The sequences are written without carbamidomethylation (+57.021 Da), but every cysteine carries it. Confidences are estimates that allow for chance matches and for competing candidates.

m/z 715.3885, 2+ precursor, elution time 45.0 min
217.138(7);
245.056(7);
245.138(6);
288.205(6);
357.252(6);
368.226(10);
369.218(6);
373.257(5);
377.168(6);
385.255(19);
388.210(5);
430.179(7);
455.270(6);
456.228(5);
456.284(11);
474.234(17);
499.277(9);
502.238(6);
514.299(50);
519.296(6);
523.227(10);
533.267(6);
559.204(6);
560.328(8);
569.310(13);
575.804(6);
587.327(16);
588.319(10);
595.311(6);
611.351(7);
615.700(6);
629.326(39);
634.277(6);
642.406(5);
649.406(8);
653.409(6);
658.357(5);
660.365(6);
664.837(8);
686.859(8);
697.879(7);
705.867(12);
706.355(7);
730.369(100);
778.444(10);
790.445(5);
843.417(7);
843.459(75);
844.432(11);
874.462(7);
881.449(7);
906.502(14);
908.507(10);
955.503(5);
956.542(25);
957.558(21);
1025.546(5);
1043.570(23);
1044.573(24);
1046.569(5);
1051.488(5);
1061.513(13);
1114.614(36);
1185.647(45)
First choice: LMAASLLTDEPLR, 99%
Modified residues: none; Calculated mass: 1428.7647 Da; Intensity explained: 59%; Bonds covered: 10 of 12; Protein: UDP-N-acetylglucosamine 1-carboxyvinyltransferase (murA, B8GZB1); Protein positions: 28-40; Taxon: Caulobacter vibrioides; Neutral mass: 1428.762 Da; Residues the ladder does not order: L1-M2, L12-R13
Peaks accounted for:
- a2, 217.138
- y2, 288.205
- y3-NH3, 368.226
- y3, 385.255
- b5-H2O, 456.228
- b5, 474.234
- y4, 514.299
- b6-H2O, 569.310
- b6, 587.327
- y5, 629.326
- y6, 730.369
- y7, 843.459
- y8, 956.542
- y9, 1043.570
- y9 isotope, 1044.573
- y10, 1114.614
- y11, 1185.647
Probably co-isolated: GFGNFQELYVVR (2+), giving y3 373.257, b5 523.227, y5 649.406, y6 778.444, y7 906.502

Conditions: The sample was obtained from Caulobacter vibrioides NA1000. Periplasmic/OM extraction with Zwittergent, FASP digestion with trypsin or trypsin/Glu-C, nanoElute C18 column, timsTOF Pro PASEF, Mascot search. Recorded for this sample: strain: NA1000; medium: PYE. The enzyme used for digestion was trypsin. The instrument in this experiment was timsTOF Pro.